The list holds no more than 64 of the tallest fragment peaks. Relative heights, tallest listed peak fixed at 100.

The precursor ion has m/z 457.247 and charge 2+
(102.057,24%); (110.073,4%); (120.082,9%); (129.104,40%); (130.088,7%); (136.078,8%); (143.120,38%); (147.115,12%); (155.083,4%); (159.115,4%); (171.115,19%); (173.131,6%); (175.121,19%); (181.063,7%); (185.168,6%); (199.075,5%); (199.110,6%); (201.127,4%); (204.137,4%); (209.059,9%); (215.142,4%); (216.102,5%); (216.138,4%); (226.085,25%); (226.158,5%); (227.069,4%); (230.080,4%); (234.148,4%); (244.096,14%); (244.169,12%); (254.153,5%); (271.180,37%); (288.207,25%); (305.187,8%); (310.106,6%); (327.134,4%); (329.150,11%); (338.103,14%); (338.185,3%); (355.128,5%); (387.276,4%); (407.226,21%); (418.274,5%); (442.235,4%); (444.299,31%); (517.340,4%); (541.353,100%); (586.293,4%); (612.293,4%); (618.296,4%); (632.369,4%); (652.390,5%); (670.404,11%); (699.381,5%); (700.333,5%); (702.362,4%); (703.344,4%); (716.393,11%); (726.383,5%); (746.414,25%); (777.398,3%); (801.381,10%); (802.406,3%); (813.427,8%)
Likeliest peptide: ENEPGVLR
Confidence: 99%
Also possible: -
Backbone bonds with an ion: 6 of 7
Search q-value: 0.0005
Source protein: histidine kinase (RAK27_04045, A0AAW9JN28)
Protein positions: 81-88
Protein's organism: Carnobacterium maltaromaticum
Measured neutral mass: 912.479 Da
Matched peaks: y1 (175.121), y2 (288.207), y3 (387.276), y4 (444.299), y5 (541.353), y5 2+ (271.180), y6 (670.404), b2 (244.096), y6-H2O (652.390), b2-H2O (226.085), b2-NH3 (227.069), b3-H2O (355.128), a1 (102.057), a2 (216.102), internal PG (155.083), internal PGV (254.153)

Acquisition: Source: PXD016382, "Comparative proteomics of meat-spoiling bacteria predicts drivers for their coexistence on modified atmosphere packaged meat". Experimental condition: material: bacterial cells; medium: meat simulation medium; time: exponential growth phase. Proteins were proteolysed with trypsin. Fragmentation by HCD; spectra measured on Q Exactive HF-X.